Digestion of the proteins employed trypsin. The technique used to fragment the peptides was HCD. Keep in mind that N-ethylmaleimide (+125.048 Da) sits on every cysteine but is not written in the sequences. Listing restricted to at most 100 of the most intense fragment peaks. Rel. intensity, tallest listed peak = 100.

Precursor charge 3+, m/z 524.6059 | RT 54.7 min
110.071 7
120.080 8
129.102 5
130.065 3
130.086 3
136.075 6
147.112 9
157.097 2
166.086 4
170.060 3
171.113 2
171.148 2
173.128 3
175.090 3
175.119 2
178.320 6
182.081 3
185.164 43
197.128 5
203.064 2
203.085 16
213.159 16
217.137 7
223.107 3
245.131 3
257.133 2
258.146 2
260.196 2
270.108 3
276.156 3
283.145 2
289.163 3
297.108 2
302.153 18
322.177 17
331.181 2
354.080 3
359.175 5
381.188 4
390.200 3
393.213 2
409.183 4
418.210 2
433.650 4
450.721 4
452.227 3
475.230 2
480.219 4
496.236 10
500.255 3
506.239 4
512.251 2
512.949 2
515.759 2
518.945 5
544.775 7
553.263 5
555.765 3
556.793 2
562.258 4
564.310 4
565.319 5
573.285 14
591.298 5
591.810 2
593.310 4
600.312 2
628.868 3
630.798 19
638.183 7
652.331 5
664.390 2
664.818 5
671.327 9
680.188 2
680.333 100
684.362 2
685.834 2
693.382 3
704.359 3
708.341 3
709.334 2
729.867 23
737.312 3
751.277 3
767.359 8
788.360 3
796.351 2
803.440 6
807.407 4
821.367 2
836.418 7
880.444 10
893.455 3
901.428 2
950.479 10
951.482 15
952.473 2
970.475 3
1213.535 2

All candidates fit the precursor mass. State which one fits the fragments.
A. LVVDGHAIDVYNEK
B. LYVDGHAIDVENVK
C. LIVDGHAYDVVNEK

A = LVVDGHAIDVYNEK.

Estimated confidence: 99%
Peaks accounted for: 680.333 = y12²⁺, 185.164 = a2, 729.867 = y13²⁺, 630.798 = y11²⁺, 213.159 = b2, 951.482 = y8, 573.285 = y10²⁺, 880.444 = y7, 147.112 = y1, 671.327 = y12-H2O²⁺, 767.359 = y6, 544.775 = y9²⁺, 110.071 = imm. H, 136.075 = imm. Y, 652.331 = y5, 129.102 = y1-H2O, 553.263 = y4, 409.183 = VDGH internal, 390.200 = y3, 130.086 = y1-NH3, 276.156 = y2, 591.810 = b11²⁺, 258.146 = y2-H2O